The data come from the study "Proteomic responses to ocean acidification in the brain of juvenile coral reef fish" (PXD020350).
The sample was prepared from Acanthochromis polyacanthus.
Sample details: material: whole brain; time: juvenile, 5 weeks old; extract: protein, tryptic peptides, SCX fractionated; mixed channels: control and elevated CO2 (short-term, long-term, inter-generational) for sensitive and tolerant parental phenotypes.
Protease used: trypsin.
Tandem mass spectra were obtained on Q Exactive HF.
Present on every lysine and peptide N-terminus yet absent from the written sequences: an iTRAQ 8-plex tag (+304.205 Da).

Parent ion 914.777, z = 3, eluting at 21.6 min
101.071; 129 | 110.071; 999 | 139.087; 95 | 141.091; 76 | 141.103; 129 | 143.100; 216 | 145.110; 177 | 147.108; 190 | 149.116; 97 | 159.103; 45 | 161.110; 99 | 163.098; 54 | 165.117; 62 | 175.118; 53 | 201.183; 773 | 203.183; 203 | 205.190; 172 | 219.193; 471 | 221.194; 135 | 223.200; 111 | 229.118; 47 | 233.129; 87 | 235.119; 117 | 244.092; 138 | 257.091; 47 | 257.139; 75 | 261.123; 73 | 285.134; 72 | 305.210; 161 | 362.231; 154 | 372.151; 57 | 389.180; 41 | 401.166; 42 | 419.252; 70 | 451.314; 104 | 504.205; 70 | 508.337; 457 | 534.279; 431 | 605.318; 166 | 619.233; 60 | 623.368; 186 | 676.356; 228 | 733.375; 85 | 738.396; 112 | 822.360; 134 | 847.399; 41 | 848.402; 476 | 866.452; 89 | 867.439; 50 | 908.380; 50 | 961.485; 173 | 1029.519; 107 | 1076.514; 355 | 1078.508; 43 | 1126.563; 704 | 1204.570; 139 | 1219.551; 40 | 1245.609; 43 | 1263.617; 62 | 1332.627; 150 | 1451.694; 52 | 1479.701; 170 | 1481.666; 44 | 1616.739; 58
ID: GGDAAGDLDQQFHPYQDDGK
Conf.: 0.99
Modified residues: only the fixed ones
Formula: C104[13C]14H176N32[15N]2O41
Explained intensity: 65%
Source protein: Reticulon (A0A3Q1F6M1)
Precursor neutral mass: 2741.309 Da
Order taken from the database: none
Fragment annotation:
101.071; 129 "imm(Q)" | 110.071; 999 "imm(H)" | 139.087; 95 "?" | 141.091; 76 "?" | 141.103; 129 "?" | 143.100; 216 "?" | 145.110; 177 "?" | 147.108; 190 "?" | 149.116; 97 "?" | 159.103; 45 "?" | 161.110; 99 "?" | 163.098; 54 "?" | 165.117; 62 "?" | 175.118; 53 "?" | 201.183; 773 "?" | 203.183; 203 "?" | 205.190; 172 "?" | 219.193; 471 "?" | 221.194; 135 "?" | 223.200; 111 "?" | 229.118; 47 "int(DL)" | 233.129; 87 "int(PY-CO)" | 235.119; 117 "int(HP)" | 244.092; 138 "int(DQ)" | 257.091; 47 "?" | 257.139; 75 "int(FH-CO)" | 261.123; 73 "int(PY)" | 285.134; 72 "int(FH)" | 305.210; 161 "intact tag" | 362.231; 154 "b1" | 372.151; 57 "int(DQQ)" | 389.180; 41 "int(PYQ)" | 401.166; 42 "int(GDLD)" | 419.252; 70 "b2" | 451.314; 104 "y1" | 504.205; 70 "int(PYQD)" | 508.337; 457 "y2" | 534.279; 431 "b3" | 605.318; 166 "b4" | 619.233; 60 "int(PYQDD)" | 623.368; 186 "y3" | 676.356; 228 "b5" | 733.375; 85 "b6" | 738.396; 112 "y4" | 822.360; 134 "?" | 847.399; 41 "?" | 848.402; 476 "b7" | 866.452; 89 "y5" | 867.439; 50 "?" | 908.380; 50 "?" | 961.485; 173 "b8" | 1029.519; 107 "y6" | 1076.514; 355 "b9" | 1078.508; 43 "?" | 1126.563; 704 "y7" | 1204.570; 139 "b10" | 1219.551; 40 "?" | 1245.609; 43 "y8-H2O" | 1263.617; 62 "y8" | 1332.627; 150 "b11" | 1451.694; 52 "a12" | 1479.701; 170 "b12" | 1481.666; 44 "?" | 1616.739; 58 "b13"